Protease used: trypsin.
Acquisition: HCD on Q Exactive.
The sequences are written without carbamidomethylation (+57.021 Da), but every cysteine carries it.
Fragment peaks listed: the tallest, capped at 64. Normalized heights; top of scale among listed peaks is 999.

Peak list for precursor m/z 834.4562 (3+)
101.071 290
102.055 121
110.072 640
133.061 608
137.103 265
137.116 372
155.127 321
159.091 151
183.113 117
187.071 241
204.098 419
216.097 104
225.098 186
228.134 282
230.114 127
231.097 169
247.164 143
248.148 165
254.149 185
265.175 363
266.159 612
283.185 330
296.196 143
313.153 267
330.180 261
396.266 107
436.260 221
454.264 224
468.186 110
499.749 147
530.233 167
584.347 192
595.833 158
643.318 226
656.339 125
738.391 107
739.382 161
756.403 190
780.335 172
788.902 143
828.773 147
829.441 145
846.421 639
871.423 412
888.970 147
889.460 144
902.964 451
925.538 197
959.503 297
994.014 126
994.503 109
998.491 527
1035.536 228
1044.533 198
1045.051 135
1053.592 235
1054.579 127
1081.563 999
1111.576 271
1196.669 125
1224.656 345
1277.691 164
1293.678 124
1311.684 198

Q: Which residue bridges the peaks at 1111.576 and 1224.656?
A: The step is 113.080; leucine or isoleucine (L/I) has residue mass 113.084 and matches it.

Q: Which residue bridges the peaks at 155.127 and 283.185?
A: The gap amounts to 128.058; the matching residue is glutamine (Q) at residue mass 128.059.

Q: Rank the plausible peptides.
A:
1. YR[+10.0083]PQTLNDLISHQDILSTIQK[+8.0142] | firm

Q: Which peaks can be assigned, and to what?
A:
101.071	Imm-Q
110.072	Imm-H
137.116	y(1)-H2O
155.127	y(1)
225.098	int(SH)
228.134	int(LN)
230.114	int(QT)
265.175	y(2)-H2O
266.159	y(2)-NH3
283.185	y(2)
313.153	b(2)-NH3
330.180	b(2)
396.266	y(3)
454.264	y(8)-H2O^2
468.186	int(SHQD)
499.749	b(8)^2
584.347	y(5)
595.833	y(10)^2
656.339	b(5)
788.902	b(13)^2
828.773	prec-NH3^3
846.421	b(14)^2
902.964	b(15)^2
925.538	y(8)
959.503	b(16)^2
994.014	b(17)-H2O^2
994.503	b(17)-NH3^2
998.491	b(8)
1044.533	b(18)-H2O^2
1053.592	y(9)
1111.576	b(9)
1196.669	a(10)
1224.656	b(10)
1277.691	y(11)
1293.678	b(11)-H2O
1311.684	b(11)

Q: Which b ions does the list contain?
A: b2, b5, b8, b9, b10, b11, b13, b14, b15 and b16.

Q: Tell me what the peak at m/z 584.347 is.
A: m/z 584.347 represents y(5), namely the last 5 residues (STIQK), charge 1+.

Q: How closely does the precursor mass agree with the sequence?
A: Computed m/z 834.4541, giving +2.5 ppm error.